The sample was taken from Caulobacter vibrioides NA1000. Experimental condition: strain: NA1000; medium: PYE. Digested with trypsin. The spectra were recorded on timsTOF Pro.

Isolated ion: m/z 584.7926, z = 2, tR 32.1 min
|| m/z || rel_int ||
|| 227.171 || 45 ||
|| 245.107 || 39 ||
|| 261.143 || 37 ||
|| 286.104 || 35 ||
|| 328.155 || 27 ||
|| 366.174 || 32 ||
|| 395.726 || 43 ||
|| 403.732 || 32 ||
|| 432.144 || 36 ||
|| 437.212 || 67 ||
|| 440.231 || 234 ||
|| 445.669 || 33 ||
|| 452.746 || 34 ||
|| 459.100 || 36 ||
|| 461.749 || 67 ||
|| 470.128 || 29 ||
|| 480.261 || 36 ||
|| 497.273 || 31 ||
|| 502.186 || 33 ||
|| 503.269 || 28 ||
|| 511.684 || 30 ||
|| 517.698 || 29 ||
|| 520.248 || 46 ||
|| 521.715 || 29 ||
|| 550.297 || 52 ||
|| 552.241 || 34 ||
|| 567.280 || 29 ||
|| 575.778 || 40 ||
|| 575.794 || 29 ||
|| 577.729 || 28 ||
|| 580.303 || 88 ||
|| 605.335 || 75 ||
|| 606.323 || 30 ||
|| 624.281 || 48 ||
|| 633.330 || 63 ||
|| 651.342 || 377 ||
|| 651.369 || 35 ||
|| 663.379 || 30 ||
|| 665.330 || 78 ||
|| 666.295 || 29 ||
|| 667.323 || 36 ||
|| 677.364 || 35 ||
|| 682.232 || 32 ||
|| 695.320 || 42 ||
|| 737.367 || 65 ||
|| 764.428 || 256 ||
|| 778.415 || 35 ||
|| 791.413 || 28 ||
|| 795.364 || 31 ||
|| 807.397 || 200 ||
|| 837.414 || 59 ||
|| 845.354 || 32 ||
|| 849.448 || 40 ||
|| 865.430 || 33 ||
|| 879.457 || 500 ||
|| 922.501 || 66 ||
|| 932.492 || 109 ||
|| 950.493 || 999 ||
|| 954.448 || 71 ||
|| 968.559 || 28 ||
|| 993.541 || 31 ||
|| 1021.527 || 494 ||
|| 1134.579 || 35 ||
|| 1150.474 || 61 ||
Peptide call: TLLDHAIDAAE
Confidence: 98%
Monoisotopic mass: 1167.5772 Da; Bonds covered: 7 of 10; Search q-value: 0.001; From protein: Bifunctional protein GlmU (glmU, B8GYT1); Protein's organism: Caulobacter vibrioides; Neutral mass: 1167.571 Da; Termini: one end was not made by the enzyme; Order taken from the database: T1-L2, L3-H5
Identified fragments:
internal-LDH	366.174
internal-LDHA	437.212
b8 2+	440.231
prec-H2O 2+	575.794
b5	580.303
b6-H2O	633.330
b6	651.342
b7	764.428
b8	879.457
a9	922.501
b9	950.493
y9	954.448
b10	1021.527